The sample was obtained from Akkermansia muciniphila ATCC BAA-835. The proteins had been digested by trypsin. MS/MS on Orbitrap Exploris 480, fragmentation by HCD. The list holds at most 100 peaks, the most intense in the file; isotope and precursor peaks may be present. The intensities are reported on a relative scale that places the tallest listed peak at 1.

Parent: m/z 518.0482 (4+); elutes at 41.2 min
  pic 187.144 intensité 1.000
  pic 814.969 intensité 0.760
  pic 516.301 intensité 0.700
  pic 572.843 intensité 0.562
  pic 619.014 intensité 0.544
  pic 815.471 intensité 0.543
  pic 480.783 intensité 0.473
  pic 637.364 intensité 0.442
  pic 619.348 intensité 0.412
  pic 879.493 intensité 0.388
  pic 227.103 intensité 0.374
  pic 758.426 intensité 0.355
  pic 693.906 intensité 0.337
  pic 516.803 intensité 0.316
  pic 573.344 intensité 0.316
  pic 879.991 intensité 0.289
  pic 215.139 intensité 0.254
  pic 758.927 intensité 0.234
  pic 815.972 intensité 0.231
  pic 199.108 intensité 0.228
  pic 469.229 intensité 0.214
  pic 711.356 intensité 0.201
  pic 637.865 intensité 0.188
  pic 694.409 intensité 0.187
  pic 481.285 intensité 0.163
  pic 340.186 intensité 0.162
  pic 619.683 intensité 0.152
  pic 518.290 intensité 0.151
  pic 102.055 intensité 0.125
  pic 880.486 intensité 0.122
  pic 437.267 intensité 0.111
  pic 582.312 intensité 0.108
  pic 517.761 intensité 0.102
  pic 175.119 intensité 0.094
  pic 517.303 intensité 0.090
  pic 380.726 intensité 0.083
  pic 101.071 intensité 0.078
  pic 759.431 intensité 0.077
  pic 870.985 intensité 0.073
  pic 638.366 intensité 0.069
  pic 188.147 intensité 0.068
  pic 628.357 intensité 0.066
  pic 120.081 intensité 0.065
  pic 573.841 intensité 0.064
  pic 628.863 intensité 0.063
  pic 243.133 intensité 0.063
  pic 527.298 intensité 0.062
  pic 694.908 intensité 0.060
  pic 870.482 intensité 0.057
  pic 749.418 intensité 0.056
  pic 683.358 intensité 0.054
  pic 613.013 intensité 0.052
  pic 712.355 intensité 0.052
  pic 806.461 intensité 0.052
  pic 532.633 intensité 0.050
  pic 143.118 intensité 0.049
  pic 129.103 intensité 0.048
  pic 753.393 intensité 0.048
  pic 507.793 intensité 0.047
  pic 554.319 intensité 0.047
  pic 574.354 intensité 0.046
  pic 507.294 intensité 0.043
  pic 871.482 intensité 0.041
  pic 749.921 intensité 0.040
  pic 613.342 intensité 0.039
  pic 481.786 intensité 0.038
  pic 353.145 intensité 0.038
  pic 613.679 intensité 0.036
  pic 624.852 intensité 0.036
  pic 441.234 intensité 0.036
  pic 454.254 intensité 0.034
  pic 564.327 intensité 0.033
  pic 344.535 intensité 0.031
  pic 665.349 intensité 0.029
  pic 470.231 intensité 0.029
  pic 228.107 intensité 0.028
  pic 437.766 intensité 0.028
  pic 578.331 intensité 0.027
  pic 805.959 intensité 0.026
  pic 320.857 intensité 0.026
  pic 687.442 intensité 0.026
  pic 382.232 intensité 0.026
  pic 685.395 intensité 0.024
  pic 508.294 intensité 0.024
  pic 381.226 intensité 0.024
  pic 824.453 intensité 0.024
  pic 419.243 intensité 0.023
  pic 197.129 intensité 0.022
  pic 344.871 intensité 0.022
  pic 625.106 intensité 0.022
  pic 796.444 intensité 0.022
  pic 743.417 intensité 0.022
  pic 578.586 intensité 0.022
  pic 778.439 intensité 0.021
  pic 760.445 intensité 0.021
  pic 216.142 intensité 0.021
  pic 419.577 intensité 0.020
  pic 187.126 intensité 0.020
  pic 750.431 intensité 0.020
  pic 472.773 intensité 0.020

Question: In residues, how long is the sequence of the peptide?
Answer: 18 residues in total.

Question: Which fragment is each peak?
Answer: 187.144 a2, 814.969 y14++, 516.301 y9++, 572.843 y10++, 619.014 y16+++, 815.471 y14++ isotope, 480.783 y8++, 637.364 y11++, 619.348 y16+++ isotope, 879.493 y15++, 227.103 int. PE, 758.426 y13++, 693.906 y12++, 516.803 y9++ isotope, 573.344 y10++ isotope, 879.991 y15++ isotope, 215.139 b2, 758.927 y13++ isotope, 815.972 y14++ 2nd isotope, 199.108 int. PE-CO, 469.229 int. PELE, 711.356 int. PELELE, 637.865 y11++ isotope, 694.409 y12++ isotope, 481.285 y8++ isotope, 340.186 int. LPE, 619.683 y16+++ 2nd isotope, 102.055 Imm-E, 880.486 y15++ 2nd isotope, 437.267 y7++, 582.312 int. PELEL, 175.119 y1, 517.303 y9++ 2nd isotope, 380.726 y6++, 759.431 y13++ 2nd isotope, 870.985 y15-NH3++, 638.366 y11++ 2nd isotope, 188.147 a2 isotope, 628.357 y11-H2O++, 573.841 y10++ 2nd isotope, 628.863 y11-H2O++ isotope, 243.133 int. EL, 694.908 y12++ 2nd isotope, 870.482 y15-H2O++, 749.418 y13-H2O++, 683.358 b6, 712.355 int. PELELE isotope, 806.461 y14-NH3++, 507.793 y9-NH3++, 554.319 b5, 507.294 y9-H2O++, 871.482 y15-NH3++ isotope, 749.921 y13-H2O++ isotope, 481.786 y8++ 2nd isotope, 441.234 b4, 564.327 y10-NH3++, 344.535 y9+++, 665.349 b6-H2O, 470.231 int. PELE isotope, 228.107 int. PE isotope, 437.766 y7++ isotope, 805.959 y14-H2O++, 320.857 y8+++, 382.232 y10+++, 685.395 y12-NH3++, 508.294 y9-NH3++ isotope, 381.226 y6++ isotope, 197.129 b2-H2O, 344.871 y9+++ isotope, 796.444 b7, 743.417 y6-NH3, 778.439 b7-H2O, 760.445 y6, 216.142 b2 isotope

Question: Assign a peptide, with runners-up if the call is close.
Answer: TLPELELELASLTEKARR, 0.99